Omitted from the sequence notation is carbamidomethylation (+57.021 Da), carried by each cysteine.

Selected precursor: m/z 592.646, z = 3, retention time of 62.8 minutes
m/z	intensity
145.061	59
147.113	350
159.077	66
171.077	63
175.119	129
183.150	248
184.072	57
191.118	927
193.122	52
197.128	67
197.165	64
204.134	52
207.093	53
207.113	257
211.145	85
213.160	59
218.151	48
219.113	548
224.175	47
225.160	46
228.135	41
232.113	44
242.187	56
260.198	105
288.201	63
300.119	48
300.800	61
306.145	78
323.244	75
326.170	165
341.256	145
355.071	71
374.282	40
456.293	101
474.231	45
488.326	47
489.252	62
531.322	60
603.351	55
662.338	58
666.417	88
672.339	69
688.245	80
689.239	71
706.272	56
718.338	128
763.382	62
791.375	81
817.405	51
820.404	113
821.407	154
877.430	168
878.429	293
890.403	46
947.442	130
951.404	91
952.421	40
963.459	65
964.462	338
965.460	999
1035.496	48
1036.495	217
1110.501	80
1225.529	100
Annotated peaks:
147.113 → y1 +K
218.151 → y2 +A
531.322 → y5 +KNA
947.442 → y9
474.231 → y9^2
1110.501 → y10 +Y
1225.529 → y11 +D
718.338 → y13^2 +PL
242.187 → b2 +KL
341.256 → b3 +V
666.417 → b6 +PLD
224.175 → b2-H2O
225.160 → b2-NH3
323.244 → b3-H2O
211.145 → b4-NH3^2
Sequence: KLVPLDYGEDDKNAAK
How sure: 0.99
Mods: none; Calculated monoisotopic mass: 1774.9101 Da; Intensity explained: 18%; Cleavages seen: 8 of 15; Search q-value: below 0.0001; Observed mass: 1774.916 Da; Residues the ladder does not order: K1-L2, P4-L5, G8-D11, K12-A14

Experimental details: The sample comes from Rattus norvegicus. Cleaved with trypsin. The fragmentation method was HCD, and the measurements were made on Q Exactive.